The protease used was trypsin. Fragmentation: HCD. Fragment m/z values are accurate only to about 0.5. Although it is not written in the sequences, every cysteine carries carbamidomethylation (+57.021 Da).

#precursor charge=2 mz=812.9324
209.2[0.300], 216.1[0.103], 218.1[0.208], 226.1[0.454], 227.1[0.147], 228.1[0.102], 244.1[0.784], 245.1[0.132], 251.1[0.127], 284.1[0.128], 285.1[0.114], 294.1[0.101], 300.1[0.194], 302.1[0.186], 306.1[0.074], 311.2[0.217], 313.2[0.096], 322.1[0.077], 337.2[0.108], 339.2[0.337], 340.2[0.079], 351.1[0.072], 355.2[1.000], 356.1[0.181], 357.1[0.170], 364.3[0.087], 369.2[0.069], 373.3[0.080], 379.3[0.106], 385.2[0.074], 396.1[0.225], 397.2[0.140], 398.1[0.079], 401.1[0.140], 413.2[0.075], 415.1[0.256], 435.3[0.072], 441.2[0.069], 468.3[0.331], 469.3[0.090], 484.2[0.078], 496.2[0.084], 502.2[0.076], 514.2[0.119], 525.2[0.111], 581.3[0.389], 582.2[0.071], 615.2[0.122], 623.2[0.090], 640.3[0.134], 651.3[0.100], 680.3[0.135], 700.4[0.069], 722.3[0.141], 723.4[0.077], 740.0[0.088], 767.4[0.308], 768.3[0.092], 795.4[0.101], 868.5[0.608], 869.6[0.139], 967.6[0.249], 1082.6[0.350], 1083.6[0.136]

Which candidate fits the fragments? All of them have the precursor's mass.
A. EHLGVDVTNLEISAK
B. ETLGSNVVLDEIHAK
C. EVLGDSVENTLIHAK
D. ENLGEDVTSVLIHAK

Candidate D: ENLGEDVTSVLIHAK. Per candidate, the matched b and y ions number 5 for A, 6 for B, 7 for C and 13 for D.

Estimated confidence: 99%
Ion assignments: 216.1: a2 | 218.1: y2 | 226.1: b2-H2O | 244.1: b2 | 337.2: y3-H2O | 339.2: b3-H2O | 355.2: y3 | 356.1: y3 isotope | 357.1: b3 | 396.1: b4-H2O | 468.3: y4 | 469.3: y4 isotope | 484.2: y9++ | 525.2: b5-H2O | 581.3: y5 | 582.2: y5 isotope | 640.3: b6-H2O | 680.3: y6 | 767.4: y7 | 768.3: y7 isotope | 868.5: y8 | 869.6: y8 isotope | 967.6: y9 | 1082.6: y10 | 1083.6: y10 isotope